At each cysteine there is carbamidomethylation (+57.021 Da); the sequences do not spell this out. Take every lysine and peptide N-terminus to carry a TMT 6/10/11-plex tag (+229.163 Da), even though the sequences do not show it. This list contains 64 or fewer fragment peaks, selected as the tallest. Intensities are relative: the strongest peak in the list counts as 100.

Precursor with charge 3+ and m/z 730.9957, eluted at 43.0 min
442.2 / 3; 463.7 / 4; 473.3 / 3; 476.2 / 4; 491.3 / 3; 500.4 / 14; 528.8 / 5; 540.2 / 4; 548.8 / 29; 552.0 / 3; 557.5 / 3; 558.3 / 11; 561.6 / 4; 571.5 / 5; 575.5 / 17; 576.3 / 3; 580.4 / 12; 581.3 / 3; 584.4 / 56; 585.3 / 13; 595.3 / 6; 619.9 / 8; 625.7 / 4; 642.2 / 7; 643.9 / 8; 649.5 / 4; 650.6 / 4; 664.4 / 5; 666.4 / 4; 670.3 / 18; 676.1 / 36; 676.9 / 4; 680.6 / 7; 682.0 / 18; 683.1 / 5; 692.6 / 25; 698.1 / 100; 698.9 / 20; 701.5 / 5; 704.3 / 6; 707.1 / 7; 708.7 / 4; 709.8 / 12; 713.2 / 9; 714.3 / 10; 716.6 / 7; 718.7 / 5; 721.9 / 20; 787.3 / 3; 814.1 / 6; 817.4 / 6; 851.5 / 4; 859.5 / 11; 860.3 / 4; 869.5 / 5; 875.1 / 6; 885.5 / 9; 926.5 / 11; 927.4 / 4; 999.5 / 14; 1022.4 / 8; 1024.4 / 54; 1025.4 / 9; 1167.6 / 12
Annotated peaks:
473.3 y4
1024.4 y9
558.3 b4
885.5 b7
999.5 b8
500.4 b8^2
548.8 b9^2
1167.6 b10
584.4 b10^2
1022.4 b18^2
926.5 y9-H3PO4
575.5 b10-H2O^2
698.1 precursor-H3PO4^3
1025.4 y9+i
Possible peptides:
* AGEAPTENPAPPTQQSS[Phospho]AE	0.45
* AGEAPTENPAPPTQQS[Phospho]SAE	0.40
* other	0.15
Too few site-determining ions to place the modification firmly.
Source protein: Y-box-binding protein 3 (YBX3, P16989); Precursor neutral mass: 2189.965 Da

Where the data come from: Sample source (organism): Homo sapiens. Sample conditions: fraction: 2. Proteins were subjected to digestion with trypsin. Acquisition: CID on Orbitrap Fusion Lumos. Fragment tolerance: 0.5 m/z.